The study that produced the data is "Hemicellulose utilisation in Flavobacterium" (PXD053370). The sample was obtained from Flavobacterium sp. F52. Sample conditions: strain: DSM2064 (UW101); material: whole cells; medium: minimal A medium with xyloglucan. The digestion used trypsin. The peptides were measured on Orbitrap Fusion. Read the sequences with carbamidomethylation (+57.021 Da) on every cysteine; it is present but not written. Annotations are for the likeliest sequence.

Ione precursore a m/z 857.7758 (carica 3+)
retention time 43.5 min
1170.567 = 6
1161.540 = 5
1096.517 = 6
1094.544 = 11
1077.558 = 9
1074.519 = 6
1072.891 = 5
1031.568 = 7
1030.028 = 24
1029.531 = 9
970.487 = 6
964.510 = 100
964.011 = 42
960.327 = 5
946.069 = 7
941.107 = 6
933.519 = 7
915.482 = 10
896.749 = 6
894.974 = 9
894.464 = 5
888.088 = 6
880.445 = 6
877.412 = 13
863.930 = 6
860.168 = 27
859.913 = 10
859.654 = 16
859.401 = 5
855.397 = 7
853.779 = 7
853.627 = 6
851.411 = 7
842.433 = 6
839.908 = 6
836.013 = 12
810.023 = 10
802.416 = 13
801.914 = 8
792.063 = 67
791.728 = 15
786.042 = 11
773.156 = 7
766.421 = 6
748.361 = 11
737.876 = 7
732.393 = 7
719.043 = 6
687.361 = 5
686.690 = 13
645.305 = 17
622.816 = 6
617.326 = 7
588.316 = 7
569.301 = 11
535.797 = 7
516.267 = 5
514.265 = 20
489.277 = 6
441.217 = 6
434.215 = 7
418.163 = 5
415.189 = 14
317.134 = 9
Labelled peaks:
y_8 933.519
y_9²⁺ 535.797
y_14²⁺ 801.914
y_16²⁺ 915.482
y_17²⁺ 964.011
y_18²⁺ 1029.531
y_20³⁺ 791.728
b_4 514.265
b_5 645.305
y_3-H2O 434.215
y_14²⁺+i 802.416
Assignment: VVWEMPNLGTFNLHASLLPNYR
Estimated confidence: strong
Chemical formula: C119H179N31O31S
Monoisotopic mass: 2570.3104 Da
Matched intensity: 21%
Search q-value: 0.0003
Neutral mass: 2570.306 Da